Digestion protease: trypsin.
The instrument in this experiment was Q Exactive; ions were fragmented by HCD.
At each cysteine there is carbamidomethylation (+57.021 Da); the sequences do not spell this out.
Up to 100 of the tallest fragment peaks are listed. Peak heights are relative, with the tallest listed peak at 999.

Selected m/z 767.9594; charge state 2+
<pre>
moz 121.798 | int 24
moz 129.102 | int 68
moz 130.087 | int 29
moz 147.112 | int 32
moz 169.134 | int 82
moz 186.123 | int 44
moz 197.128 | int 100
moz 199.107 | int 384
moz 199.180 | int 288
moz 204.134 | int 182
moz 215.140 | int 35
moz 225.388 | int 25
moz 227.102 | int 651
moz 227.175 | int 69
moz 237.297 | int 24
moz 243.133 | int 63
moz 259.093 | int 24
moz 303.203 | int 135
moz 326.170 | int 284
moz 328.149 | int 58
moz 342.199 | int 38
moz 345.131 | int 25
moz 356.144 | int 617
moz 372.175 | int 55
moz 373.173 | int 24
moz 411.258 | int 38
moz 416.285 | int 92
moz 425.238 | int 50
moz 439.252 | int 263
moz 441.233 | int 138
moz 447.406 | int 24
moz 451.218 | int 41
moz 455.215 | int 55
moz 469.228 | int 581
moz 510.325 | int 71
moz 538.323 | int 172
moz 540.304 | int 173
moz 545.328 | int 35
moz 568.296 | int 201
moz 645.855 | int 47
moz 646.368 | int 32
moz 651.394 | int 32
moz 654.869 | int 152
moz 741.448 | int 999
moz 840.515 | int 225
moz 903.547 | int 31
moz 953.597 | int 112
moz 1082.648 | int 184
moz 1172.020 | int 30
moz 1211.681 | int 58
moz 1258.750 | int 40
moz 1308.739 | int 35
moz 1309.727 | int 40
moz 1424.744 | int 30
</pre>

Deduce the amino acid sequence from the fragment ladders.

The precursor is at m/z 767.9594, its charge is 2+, and its neutral mass is 1533.904 Da.

Series: y; read from: C-terminus; start: water plus a proton (19.018):
y1 147.112: +128.094 = K
y2 204.134: +57.022 = G
y3 303.203: +99.069 = V
y4 416.285: +113.082 = L/I
y5 545.328: +129.043 = E
y7 741.448: +196.120 = a gap consistent with P + V
y8 840.515: +99.067 = V
y9 953.597: +113.082 = L/I
y10 1082.648: +129.051 = E
y11 1211.681: +129.033 = E
y12 1308.739: +97.058 = P
From the final y ion to the full peptide (MH+): 226.17 = maybe L/I + L/I

The steps fix <226.17>PEELV<196.120>ELVGK, where a mass stands for residues that they leave open. Read L as L or I.

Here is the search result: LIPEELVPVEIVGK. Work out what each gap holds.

226.17 Da is LI, whose residues add up to 226.168.
196.120 Da is PV, whose residues add up to 196.121.
Its calculated mass is 1533.902 Da, and the precursor gives 1533.904.

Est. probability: 99%
Fragment annotation: y7 = 741.448; internal PEE = 356.144; internal IPEE = 469.228; a2 = 199.180; internal PVE = 326.170; internal ELVP = 439.252; y8 = 840.515; internal PEELV = 568.296; y10 = 1082.648; y2 = 204.134; internal PVEIV = 538.323; y12++ = 654.869; y3 = 303.203; y9 = 953.597; y4 = 416.285; b2 = 227.175; y1-H2O = 129.102; y11 = 1211.681; internal EEL = 372.175; internal VPVE = 425.238; y2-H2O = 186.123; internal ELV = 342.199; y5 = 545.328; y12 = 1308.739; y1 = 147.112; y1-NH3 = 130.087